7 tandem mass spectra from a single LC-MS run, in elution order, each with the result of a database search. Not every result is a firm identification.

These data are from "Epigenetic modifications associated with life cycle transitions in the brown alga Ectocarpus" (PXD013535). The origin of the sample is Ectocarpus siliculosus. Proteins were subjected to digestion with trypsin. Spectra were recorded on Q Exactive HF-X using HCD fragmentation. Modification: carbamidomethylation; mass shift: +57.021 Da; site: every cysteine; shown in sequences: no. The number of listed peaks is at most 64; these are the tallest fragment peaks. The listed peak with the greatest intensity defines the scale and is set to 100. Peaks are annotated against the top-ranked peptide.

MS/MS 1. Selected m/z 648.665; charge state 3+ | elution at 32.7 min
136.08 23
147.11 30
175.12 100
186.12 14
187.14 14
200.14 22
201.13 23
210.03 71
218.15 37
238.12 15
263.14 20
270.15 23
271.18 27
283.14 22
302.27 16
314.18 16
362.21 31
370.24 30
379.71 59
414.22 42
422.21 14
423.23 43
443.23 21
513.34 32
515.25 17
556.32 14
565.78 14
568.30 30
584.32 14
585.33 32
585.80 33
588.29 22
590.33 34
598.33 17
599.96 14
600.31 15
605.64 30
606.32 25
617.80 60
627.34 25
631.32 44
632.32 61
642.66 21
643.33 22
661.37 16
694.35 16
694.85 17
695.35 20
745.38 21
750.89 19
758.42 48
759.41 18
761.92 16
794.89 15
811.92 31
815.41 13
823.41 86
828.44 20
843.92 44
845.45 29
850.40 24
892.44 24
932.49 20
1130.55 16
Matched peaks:
y1 +K	147.11
y2 +A	218.15
y6	598.33
y7 +M[+15.9949]	745.38
y8 +F	892.44
y9++ +H	515.25
y10 +T	1130.55
y10++	565.78
y13++ +SAV	694.35
y14++ +I	750.89
y15++ +E	815.41
y16++ +G	843.92
y17+++ +K	605.64
b4	314.18
b5 +E	443.23
b6 +I	556.32
b7 +S	643.33
b16++	794.89
y2-H2O	200.14
y2-NH3	201.13
y8-CH4SO	828.44
y16-CH4SO++	811.92
b6-NH3++	270.15
precursor-NH3+++	642.66
y13++ iso1	694.85
y13++ iso2	695.35
ID: GAKGEISAVTHFM[+15.9949]TAAHAK with an M+1 precursor
Conf.: firm, 99%
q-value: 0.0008
Species: Ectocarpus siliculosus
Neutral mass: 1942.973 Da (M+1 peak)

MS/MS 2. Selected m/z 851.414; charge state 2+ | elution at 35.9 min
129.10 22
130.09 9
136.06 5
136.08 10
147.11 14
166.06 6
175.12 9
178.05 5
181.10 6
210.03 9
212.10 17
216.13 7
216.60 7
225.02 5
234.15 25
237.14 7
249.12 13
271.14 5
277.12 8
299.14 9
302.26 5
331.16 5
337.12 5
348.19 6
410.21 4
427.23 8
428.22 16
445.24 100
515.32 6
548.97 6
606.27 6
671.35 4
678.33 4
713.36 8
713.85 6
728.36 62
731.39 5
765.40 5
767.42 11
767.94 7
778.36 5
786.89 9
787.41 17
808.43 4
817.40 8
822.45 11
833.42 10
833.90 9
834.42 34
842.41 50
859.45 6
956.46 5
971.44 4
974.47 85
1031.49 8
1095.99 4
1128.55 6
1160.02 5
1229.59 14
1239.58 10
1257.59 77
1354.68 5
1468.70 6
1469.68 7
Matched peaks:
y1 +K	147.11
y2 +S	234.15
y3 +N	348.19
y4 +P	445.24
y6 +PE	671.35
y7 +G	728.36
y10 +GAD	971.44
y14	1354.68
y15++ +A	713.36
y16++ +F	786.89
b2 +EF	277.12
b7	731.39
b9 +GA	859.45
b10 +D	974.47
b11 +G	1031.49
b12 +P	1128.55
b13 +E	1257.59
b15 +PN	1468.70
b16++ +S	778.36
y1-H2O	129.10
y1-NH3	130.09
y2-H2O	216.13
y3-NH3	331.16
y4-H2O	427.23
y4-NH3	428.22
b10-H2O	956.46
b13-H2O	1239.58
a2	249.12
a13	1229.59
precursor-H2O++	842.41
internal-PN	212.10
internal-PNS	299.14
ID: EFAGGLRGADGPEPNSK
Conf.: firm, 99%
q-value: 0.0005
Species: Ectocarpus siliculosus
Neutral mass: 1700.813 Da

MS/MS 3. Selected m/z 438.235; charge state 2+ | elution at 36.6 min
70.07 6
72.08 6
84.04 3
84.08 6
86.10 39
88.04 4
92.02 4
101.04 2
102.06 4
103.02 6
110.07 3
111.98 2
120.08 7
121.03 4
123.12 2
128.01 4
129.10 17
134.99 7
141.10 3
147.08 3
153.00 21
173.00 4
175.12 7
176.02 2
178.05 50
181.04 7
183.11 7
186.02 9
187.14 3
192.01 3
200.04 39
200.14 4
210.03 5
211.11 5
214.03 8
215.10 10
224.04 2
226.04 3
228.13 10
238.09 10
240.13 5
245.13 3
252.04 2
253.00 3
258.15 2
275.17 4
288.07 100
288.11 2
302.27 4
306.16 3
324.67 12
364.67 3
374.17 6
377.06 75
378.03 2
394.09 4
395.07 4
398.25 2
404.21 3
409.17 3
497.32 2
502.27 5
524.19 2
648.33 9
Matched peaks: nothing assigned
ID: none found
Neutral mass: 874.455 Da

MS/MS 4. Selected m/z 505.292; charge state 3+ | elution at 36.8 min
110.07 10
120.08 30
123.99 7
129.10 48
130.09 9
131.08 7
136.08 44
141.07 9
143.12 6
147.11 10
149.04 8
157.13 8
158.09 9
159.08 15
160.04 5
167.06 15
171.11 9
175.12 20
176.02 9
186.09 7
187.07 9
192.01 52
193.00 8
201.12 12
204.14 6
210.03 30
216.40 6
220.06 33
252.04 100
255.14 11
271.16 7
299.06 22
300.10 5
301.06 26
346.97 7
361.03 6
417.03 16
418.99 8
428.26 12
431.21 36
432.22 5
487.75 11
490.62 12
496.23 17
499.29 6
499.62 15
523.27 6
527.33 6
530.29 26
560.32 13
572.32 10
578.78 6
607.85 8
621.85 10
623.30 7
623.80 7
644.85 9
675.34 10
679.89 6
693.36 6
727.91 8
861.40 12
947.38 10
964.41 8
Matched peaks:
y1 +R	175.12
y4 +GVP	428.26
y5 +V	527.33
b4++	271.16
b10++	572.32
b11++ +V	621.85
y1-NH3	158.09
y2-NH3	255.14
precursor-H2O+++	499.29
precursor-NH3+++	499.62
immonium F	120.08
ID: REVRPTTFVGVPR
Conf.: good, 90%
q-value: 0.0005
Species: Ectocarpus siliculosus
Neutral mass: 1512.854 Da

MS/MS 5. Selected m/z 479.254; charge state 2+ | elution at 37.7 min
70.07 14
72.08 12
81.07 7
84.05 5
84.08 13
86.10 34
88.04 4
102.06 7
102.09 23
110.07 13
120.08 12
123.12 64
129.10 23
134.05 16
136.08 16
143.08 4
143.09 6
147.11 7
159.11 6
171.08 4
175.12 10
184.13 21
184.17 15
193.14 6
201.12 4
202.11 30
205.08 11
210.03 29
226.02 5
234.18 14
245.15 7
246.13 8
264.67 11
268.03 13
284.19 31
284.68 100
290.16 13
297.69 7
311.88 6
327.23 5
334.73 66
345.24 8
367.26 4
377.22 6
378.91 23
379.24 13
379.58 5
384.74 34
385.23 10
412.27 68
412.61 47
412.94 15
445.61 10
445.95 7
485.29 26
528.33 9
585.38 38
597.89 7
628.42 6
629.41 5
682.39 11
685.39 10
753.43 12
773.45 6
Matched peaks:
y1 +D	134.05
y2 +A	205.08
b6	682.39
b7 +A	753.43
b7++	377.22
a2	159.11
immonium P	70.07
immonium V	72.08
immonium E-H2O	84.05
immonium L/I	86.10
immonium D	88.04
immonium E	102.06
ID: SVRLPEAAD
Conf.: speculative, 25%
Neutral mass: 956.493 Da

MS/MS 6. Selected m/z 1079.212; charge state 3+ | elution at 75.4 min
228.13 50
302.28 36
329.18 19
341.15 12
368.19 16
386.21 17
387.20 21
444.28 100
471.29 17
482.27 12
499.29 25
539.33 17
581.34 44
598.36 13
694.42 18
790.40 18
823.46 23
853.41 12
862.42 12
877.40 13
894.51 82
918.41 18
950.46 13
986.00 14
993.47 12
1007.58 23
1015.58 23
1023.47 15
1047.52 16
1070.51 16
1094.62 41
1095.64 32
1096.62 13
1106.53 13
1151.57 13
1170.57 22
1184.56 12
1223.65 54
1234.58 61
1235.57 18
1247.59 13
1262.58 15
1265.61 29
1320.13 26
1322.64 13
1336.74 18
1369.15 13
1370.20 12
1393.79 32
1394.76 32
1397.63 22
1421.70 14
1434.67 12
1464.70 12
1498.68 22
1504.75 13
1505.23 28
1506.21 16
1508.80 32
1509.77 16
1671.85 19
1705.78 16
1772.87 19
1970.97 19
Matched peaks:
y4	444.28
y5 +H	581.34
y6 +I	694.42
y7 +E	823.46
y8 +A	894.51
y9 +I	1007.58
y10 +S	1094.62
y11 +E	1223.65
y12 +L	1336.74
y13 +G	1393.79
y14 +D	1508.80
y15 +Y	1671.85
y18 +PTT	1970.97
y18++	986.00
y24++	1369.15
y27++ +TGL	1504.75
b2 +NI	228.13
b3 +T	329.18
b4 +G	386.21
b5 +L	499.29
b6 +V	598.36
b9 +DYM[+15.9949]	1023.47
b10 +K	1151.57
b11 +N	1265.61
b17++	950.46
b4-H2O	368.19
b5-NH3	482.27
b11-H2O	1247.59
b20-NH3++	1106.53
b23-H2O++	1262.58
a5	471.29
ID: NITGLVDYM[+15.9949]KNPTTYDGLESIAEIHPSIK
Conf.: firm, 99%
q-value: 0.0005
Species: Ectocarpus siliculosus
Neutral mass: 3234.614 Da

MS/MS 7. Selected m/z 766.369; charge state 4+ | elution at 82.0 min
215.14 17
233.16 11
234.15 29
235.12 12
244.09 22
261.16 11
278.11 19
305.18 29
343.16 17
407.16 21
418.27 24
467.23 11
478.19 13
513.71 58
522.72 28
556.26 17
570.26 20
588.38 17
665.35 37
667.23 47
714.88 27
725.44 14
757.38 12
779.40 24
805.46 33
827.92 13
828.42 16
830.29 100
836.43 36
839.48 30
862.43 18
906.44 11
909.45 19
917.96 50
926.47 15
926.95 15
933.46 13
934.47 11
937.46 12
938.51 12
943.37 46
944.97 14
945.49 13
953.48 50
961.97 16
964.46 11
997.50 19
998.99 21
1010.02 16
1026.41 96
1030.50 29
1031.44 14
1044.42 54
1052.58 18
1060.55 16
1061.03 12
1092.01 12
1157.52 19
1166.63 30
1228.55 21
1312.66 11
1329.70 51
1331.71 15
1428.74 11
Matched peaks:
y2 +SK	234.15
y3 +A	305.18
y4 +I	418.27
y6 +GI	588.38
y7 +H	725.44
y8 +N	839.48
y10 +NV	1052.58
y11 +N	1166.63
y12 +Y	1329.70
y12++	665.35
y13 +V	1428.74
y13++	714.88
y14++ +E	779.40
y15++ +N	836.43
y16++ +Y	917.96
y17++ +A	953.48
y18++ +I	1010.02
y19++ +T	1060.55
b2 +PH	235.12
b6	667.23
b7 +Y	830.29
b8 +L	943.37
b9 +T	1044.42
b9++	522.72
b10 +I	1157.52
b11 +A	1228.55
y12-NH3	1312.66
y15-NH3++	827.92
y16-NH3++	909.45
y17-NH3++	944.97
b9-H2O	1026.41
b9-H2O++	513.71
b10-H2O++	570.26
internal-LT	215.14
internal-NE	244.09
internal-YN	278.11
internal-NEV	343.16
internal-YNE	407.16
y15-NH3++ iso1	828.42
ID: PHDDSDYLTIAYNEVYNNVNHGIIASK
Conf.: firm, 99%
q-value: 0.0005
Species: Ectocarpus siliculosus
Neutral mass: 3061.447 Da